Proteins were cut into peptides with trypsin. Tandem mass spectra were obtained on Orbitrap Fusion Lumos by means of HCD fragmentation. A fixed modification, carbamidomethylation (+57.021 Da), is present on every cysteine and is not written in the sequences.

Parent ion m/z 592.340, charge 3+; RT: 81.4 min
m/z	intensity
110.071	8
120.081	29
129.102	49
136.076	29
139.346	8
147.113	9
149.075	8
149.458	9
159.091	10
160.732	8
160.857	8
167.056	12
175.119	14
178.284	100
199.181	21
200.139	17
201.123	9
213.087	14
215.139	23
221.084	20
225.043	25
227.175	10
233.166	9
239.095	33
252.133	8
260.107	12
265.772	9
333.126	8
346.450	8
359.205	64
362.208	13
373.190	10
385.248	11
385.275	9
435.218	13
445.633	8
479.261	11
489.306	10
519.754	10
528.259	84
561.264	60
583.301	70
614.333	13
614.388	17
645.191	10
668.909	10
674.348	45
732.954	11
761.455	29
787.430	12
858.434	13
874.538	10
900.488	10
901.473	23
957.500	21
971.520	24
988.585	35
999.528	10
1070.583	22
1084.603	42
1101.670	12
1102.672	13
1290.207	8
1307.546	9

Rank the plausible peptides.
TKLSALFINLISDPSR
Probability: 98%
Other candidates: none

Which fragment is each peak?
175.12 is y1, 359.21 is y3, 561.26 is y5, 674.35 is y6, 787.43 is y7, 901.47 is y8, 614.39 is b6, 761.46 is b7, 874.54 is b8, 988.59 is b9, 1101.67 is b10, 385.25 is internal LSAL, 120.08 is F immonium, 1102.67 is b10 isotope

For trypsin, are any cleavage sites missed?
Missed cleavage count: 1; located after K2.